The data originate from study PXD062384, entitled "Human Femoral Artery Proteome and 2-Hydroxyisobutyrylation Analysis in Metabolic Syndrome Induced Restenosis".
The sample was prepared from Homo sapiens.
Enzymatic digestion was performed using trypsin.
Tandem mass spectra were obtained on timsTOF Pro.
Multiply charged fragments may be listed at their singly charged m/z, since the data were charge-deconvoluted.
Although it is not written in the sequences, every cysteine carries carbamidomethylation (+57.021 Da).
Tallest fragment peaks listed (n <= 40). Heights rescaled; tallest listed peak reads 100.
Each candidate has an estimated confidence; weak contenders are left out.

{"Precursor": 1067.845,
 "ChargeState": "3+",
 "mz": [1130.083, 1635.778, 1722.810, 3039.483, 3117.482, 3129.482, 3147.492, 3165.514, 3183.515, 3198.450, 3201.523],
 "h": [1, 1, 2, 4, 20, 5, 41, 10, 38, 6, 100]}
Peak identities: -
Top hit: unassigned
Precursor neutral mass: 3200.513 Da